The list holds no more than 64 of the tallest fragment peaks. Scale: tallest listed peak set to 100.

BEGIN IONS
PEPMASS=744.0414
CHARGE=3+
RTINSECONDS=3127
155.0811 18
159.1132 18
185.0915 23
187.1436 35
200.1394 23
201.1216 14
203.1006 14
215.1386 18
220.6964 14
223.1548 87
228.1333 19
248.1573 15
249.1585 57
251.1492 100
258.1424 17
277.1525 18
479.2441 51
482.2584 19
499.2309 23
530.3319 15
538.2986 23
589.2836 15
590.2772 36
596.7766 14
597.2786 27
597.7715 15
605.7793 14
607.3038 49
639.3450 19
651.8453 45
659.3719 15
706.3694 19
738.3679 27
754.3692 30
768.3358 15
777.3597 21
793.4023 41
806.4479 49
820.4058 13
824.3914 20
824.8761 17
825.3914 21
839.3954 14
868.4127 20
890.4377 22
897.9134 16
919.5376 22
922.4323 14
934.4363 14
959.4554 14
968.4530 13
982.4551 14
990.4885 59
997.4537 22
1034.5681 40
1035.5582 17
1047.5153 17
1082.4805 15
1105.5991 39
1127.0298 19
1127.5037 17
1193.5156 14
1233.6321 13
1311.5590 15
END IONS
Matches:
1. HLSSLTDNEQADIFERVQK (prob. 0.99)
Mods: none | Elemental formula: C95H152N28O34 | Calculated mass: 2229.1026 Da | Precursor error: -0.1 ppm | Backbone bonds with an ion: 12 of 18 | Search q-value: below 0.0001 | From protein: TBC1 domain family member 4 (TBC1D4, O60343) | Protein positions: 483-501 | Organism: Homo sapiens | Observed mass: 2229.102 Da | Residues the ladder does not order: H1-L2, S3-L5, R16-K19
Fragment ions: 530.3319 (y4); 659.3719 (y5); 806.4479 (y6); 919.5376 (y7); 1034.5681 (y8); 1105.5991 (y9); 990.4885 (y17 2+); 251.1492 (b2); 538.2986 (b5); 639.3450 (b6); 754.3692 (b7); 868.4127 (b8); 997.4537 (b9); 499.2309 (b9 2+); 1311.5590 (b12); 258.1424 (y2-NH3); 590.2772 (b11-NH3 2+); 777.3597 (b14-H2O 2+); 223.1548 (a2); 738.3679 (prec-NH3 3+); 187.1436 (internal-LT-CO); 200.1394 (internal-VQ-CO); 201.1216 (internal-LS); 215.1386 (internal-LT); 228.1333 (internal-VQ)

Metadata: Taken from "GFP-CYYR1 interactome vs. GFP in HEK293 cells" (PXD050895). Source species: Homo sapiens. Sample conditions: strain: HEK293; material: cell lysate; extract: GFP-Trap affinity pull-down. The protein sample was treated with trypsin for digestion. Instrument and fragmentation method: Q Exactive HF-X, HCD.